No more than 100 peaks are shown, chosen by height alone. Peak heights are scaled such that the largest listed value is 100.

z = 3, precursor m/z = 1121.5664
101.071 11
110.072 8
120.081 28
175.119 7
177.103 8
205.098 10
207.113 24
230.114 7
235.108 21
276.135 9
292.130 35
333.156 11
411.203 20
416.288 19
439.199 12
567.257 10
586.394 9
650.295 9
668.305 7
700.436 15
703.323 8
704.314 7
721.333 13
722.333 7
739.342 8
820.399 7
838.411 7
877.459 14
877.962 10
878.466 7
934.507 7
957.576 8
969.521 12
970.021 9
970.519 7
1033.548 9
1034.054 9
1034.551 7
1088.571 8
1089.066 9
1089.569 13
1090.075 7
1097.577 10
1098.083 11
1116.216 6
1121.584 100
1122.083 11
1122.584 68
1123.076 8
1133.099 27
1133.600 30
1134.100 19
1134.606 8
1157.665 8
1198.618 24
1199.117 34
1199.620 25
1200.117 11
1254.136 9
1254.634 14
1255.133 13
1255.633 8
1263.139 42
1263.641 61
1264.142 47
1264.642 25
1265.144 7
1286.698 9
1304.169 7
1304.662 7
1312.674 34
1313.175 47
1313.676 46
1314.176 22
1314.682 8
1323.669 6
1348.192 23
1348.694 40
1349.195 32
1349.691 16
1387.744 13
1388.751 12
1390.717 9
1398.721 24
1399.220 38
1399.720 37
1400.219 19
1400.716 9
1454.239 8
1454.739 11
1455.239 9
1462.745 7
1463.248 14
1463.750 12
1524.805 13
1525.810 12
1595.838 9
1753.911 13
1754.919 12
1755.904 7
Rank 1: SFGFQTAVEMAQ(deam)EAISAAHVEAESAVNGIGLVK
How sure: possible
Neutral mass: 3361.677 Da
Ions assigned: 101.07 [imm. Q], 110.07 [imm. H], 120.08 [imm. F], 177.10 [FG-28 internal], 205.10 [FG internal], 207.11 [a2], 230.11 [QT internal], 235.11 [b2], 276.14 [FQ internal], 292.13 [b3], 333.16 [GFQ internal], 411.20 [a4], 416.29 [y4], 439.20 [b4], 567.26 [b5], 586.39 [y6], 650.30 [b6-18], 668.31 [b6], 700.44 [y7], 721.33 [b7-18], 722.33 [b7-18 isotope], 739.34 [b7], 820.40 [b8-18], 838.41 [b8], 957.58 [y10], 1088.57 [y22-18^2+], 1089.07 [y22-18^2+ isotope], 1089.57 [y22-18^2+ 2nd isotope], 1090.08 [y22-18^2+ 3rd isotope], 1097.58 [y22^2+], 1098.08 [y22^2+ isotope], 1133.10 [y23^2+], 1133.60 [y23^2+ isotope], 1134.10 [y23^2+ 2nd isotope], 1134.61 [y23^2+ 3rd isotope], 1157.67 [y12], 1198.62 [y24^2+], 1199.12 [y24^2+ isotope], 1199.62 [y24^2+ 2nd isotope], 1200.12 [y24^2+ 3rd isotope], 1254.14 [y25-18^2+], 1254.63 [y25-18^2+ isotope], 1255.13 [y25-18^2+ 2nd isotope], 1255.63 [y25-18^2+ 3rd isotope], 1263.14 [y25^2+], 1263.64 [y25^2+ isotope], 1264.14 [y25^2+ 2nd isotope], 1264.64 [y25^2+ 3rd isotope], 1286.70 [y13], 1304.17 [y26-17^2+], 1304.66 [y26-17^2+ isotope], 1312.67 [y26^2+], 1313.18 [y26^2+ isotope], 1313.68 [y26^2+ 2nd isotope], 1314.18 [y26^2+ 3rd isotope], 1348.19 [y27^2+], 1348.69 [y27^2+ isotope], 1349.20 [y27^2+ 2nd isotope], 1349.69 [y27^2+ 3rd isotope], 1398.72 [y28^2+], 1399.22 [y28^2+ isotope], 1399.72 [y28^2+ 2nd isotope], 1400.22 [y28^2+ 3rd isotope], 1454.24 [y29-17^2+], 1454.74 [y29-17^2+ isotope], 1455.24 [y29-17^2+ 2nd isotope], 1462.75 [y29^2+], 1463.25 [y29^2+ isotope], 1463.75 [y29^2+ 2nd isotope]

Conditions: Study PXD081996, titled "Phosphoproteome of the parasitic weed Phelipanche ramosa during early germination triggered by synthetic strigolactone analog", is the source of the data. Sample details: organism: Phelipanche ramosa; material: seeds. Proteins were subjected to digestion with trypsin. MS instrument: Orbitrap Exploris 240 | fragmentation: HCD.